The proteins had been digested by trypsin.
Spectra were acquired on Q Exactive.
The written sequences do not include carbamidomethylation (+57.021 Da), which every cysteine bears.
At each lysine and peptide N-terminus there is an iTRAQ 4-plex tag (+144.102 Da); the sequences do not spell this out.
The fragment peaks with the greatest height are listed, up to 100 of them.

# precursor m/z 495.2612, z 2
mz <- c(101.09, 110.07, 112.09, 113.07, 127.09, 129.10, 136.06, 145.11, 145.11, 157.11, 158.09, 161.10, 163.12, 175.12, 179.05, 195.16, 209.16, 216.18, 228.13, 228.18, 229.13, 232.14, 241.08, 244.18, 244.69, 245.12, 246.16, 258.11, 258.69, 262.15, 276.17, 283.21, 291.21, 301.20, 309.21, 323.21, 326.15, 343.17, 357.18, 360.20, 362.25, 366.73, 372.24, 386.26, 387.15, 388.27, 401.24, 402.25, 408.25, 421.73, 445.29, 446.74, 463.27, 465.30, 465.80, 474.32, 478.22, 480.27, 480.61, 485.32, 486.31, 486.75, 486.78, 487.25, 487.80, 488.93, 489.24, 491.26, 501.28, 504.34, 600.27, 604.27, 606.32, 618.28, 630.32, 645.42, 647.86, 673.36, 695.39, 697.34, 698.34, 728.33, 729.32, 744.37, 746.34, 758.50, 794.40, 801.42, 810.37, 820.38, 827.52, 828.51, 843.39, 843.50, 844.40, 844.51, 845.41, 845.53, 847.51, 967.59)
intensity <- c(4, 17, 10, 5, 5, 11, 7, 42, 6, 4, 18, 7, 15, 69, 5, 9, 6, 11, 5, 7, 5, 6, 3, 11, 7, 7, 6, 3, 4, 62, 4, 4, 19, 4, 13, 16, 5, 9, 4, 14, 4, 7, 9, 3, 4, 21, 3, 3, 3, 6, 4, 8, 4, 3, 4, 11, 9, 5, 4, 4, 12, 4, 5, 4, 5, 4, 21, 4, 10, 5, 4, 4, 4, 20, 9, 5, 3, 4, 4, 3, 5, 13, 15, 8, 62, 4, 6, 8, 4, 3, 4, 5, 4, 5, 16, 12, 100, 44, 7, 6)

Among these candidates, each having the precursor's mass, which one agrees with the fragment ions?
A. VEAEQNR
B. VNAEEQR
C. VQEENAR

Answer: C
Matching the b and y ions to the spectrum gives 3 for A, 3 for B and 12 for C.

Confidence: 99%
Assigned peaks:
175.12 y1
746.34 y6
145.11 whole tag
489.24 y4
618.28 y5
158.09 y1-NH3
729.32 y6-NH3
360.20 y3
728.33 y6-H2O
244.18 b1
216.18 a1
501.28 b3
112.09 imm(R-NH3)
630.32 b4
343.17 y3-NH3
372.24 b2
744.37 b5
245.12 y4++
246.16 y2
229.13 y2-NH3
600.27 y5-H2O
487.25 precursor-NH3++ isotope
486.75 precursor-NH3++
157.11 y1-H2O
387.15 internal QEE